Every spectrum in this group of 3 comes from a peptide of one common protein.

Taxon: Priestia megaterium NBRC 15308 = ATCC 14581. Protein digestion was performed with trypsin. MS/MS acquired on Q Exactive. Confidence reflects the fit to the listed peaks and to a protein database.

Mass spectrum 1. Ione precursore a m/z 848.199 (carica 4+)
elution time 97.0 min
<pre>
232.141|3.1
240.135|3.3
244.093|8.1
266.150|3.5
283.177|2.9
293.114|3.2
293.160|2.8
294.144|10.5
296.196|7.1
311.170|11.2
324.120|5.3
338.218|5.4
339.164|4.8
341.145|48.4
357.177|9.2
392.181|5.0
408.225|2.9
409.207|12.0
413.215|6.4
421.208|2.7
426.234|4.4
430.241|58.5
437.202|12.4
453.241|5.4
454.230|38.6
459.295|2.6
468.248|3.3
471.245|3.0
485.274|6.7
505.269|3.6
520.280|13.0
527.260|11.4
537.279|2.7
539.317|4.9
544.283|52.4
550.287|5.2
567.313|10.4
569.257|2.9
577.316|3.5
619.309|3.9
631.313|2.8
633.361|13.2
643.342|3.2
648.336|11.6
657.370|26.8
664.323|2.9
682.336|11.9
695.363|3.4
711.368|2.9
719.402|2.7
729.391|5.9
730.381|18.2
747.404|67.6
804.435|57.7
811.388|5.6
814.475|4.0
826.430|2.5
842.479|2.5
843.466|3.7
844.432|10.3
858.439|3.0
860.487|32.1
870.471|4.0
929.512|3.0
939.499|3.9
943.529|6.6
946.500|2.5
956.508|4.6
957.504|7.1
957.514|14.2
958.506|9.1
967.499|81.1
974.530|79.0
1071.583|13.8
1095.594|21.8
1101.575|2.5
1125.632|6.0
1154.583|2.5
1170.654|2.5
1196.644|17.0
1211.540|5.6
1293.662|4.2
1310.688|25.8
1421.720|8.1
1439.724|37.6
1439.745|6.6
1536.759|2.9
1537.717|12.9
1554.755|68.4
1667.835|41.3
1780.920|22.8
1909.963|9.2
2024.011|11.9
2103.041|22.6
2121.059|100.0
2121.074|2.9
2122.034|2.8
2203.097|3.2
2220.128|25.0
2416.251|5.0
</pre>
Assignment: NLKEYVINPVVPNELIDENTKYFINPTGR
Confidence in the match: very high, 99%
Ions assigned: y2 +GR 232.141, y4 +PT 430.241, y5 +N 544.283, y6 +I 657.370, y7 +F 804.435, y8 +Y 967.499, y9 +K 1095.594, y10 +T 1196.644, y11 +N 1310.688, y12 +E 1439.724, y13 +D 1554.755, y14 +I 1667.835, y15 +L 1780.920, y16 +E 1909.963, y17 +N 2024.011, y18 +P 2121.059, y19 +V 2220.128, y21 +PV 2416.251, b4 485.274, b5 +Y 648.336, b6 +V 747.404, b7 +I 860.487, b8 +N 974.530, b9 +P 1071.583, b10 +V 1170.654, y4-NH3 413.215, y5-NH3 527.260, y12-H2O 1421.720, y12-H2O 2+ 711.368, y13-NH3 1537.717, y18-H2O 2103.041, y19-NH3 2203.097, b3-H2O 338.218, b4-NH3 468.248, b5-NH3 631.313, b6-H2O 729.391, b6-NH3 730.381, b7-H2O 842.479, b7-NH3 843.466, b8-NH3 957.504, b10-NH3 2+ 577.316, internal-NE 244.093, internal-EY 293.114, internal-PVV 296.196, internal-NPV 311.170, internal-NEL-H2O 339.164, internal-PNE 341.145, internal-NEL 357.177, internal-EYV 392.181, internal-KEY 421.208, internal-INPT 426.234, internal-PNEL 454.230, internal-ELID 471.245, internal-EYVI 505.269, internal-KEYV 520.280, internal-PNELI 567.313, internal-PNELID 682.336

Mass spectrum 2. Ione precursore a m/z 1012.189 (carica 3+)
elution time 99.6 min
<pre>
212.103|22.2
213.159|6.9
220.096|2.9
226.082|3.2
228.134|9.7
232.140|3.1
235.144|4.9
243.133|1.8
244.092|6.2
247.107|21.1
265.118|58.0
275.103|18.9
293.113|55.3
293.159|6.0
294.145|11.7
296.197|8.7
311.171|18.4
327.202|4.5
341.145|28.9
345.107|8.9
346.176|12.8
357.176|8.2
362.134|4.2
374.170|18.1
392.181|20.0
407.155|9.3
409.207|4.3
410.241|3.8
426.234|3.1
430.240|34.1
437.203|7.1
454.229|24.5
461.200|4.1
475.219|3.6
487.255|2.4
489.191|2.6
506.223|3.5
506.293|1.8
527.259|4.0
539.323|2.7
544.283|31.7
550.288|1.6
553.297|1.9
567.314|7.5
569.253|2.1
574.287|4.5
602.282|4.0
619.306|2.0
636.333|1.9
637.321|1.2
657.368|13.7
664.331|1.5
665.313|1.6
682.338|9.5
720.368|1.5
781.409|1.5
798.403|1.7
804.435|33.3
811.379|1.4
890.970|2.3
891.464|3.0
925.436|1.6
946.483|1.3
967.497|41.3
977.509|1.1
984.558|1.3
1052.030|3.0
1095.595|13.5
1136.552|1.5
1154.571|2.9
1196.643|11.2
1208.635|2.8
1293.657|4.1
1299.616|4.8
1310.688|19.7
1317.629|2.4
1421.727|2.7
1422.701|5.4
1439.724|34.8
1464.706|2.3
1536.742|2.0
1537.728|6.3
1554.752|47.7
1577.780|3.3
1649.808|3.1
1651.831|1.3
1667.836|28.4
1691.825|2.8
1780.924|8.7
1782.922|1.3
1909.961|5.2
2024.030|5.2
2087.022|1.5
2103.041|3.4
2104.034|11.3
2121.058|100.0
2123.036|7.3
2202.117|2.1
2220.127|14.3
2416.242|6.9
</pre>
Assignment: EYVINPVVPNELIDENTKYFINPTGR
Confidence in the match: very high, 99%
Ions assigned: y2 +GR 232.140, y4 +PT 430.240, y5 +N 544.283, y6 +I 657.368, y7 +F 804.435, y8 +Y 967.497, y9 +K 1095.595, y10 +T 1196.643, y11 +N 1310.688, y12 +E 1439.724, y12 2+ 720.368, y13 +D 1554.752, y14 +I 1667.836, y15 +L 1780.924, y15 2+ 890.970, y16 +E 1909.961, y18 +PN 2121.058, y19 +V 2220.127, y21 +PV 2416.242, y21 2+ 1208.635, b2 +EY 293.113, b3 +V 392.181, b5 +IN 619.306, y5-NH3 527.259, y11-NH3 1293.657, y12-H2O 1421.727, y12-NH3 1422.701, y13-H2O 1536.742, y13-NH3 1537.728, y16-H2O 2+ 946.483, y18-H2O 2103.041, y18-NH3 2104.034, y18-H2O 2+ 1052.030, y19-H2O 2202.117, b2-H2O 275.103, b3-H2O 374.170, b4-H2O 487.255, b5-NH3 602.282, b7-NH3 798.403, a2 265.118, internal-NP 212.103, internal-VI 213.159, internal-NE-H2O 226.082, internal-IN 228.134, internal-EL 243.133, internal-NE 244.092, internal-PVV 296.197, internal-NPV 311.171, internal-VIN 327.202, internal-PNE 341.145, internal-NEL 357.176, internal-NPVV 410.241, internal-INPT 426.234, internal-PNEL 454.229, internal-PNELI 567.314, internal-PVVPNE 636.333, internal-PNELID 682.338, y15 2+ isotope 891.464

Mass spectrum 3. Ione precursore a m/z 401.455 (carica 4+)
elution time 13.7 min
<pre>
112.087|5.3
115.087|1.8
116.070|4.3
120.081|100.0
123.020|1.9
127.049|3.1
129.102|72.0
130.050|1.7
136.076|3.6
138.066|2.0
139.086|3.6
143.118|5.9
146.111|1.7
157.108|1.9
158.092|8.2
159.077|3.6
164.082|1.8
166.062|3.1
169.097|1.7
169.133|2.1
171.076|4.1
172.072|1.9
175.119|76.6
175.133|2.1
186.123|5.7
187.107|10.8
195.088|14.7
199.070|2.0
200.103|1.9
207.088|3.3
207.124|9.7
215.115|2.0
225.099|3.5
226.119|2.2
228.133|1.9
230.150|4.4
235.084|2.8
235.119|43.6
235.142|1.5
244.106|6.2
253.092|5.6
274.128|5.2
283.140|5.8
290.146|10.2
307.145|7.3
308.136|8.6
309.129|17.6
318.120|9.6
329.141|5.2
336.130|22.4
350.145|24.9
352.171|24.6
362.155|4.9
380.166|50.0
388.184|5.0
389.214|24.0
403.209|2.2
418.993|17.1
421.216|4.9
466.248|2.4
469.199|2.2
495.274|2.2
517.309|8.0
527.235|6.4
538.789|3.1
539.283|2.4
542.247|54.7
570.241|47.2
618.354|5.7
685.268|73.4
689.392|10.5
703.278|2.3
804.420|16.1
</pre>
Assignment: HGGGAFSGKDATKVDR
Confidence in the match: very high, 99%
Ions assigned: y1 +R 175.119, y2 +D 290.146, y3 +V 389.214, y4 +K 517.309, y5 +T 618.354, y6 +A 689.392, y7 +D 804.420, y9 2+ +GK 495.274, y10 2+ +S 538.789, b2 +HG 195.088, b4 +GG 309.129, b5 +A 380.166, b6 +F 527.235, y1-H2O 157.108, y1-NH3 158.092, b5-H2O 362.155, a5 352.171, internal-GGG 172.072, internal-SGKD 388.184, imm. R-NH3 112.087, imm. F 120.081

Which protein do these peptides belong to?
S-adenosylmethionine synthase (metK, A0A0B6AEU3).

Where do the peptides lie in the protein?
NLKEYVINPVVPNELIDENTKYFINPTGR (216-244), EYVINPVVPNELIDENTKYFINPTGR (219-244), HGGGAFSGKDATKVDR (272-287).

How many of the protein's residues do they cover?
They cover 11% of the protein, 45 of its 400 residues.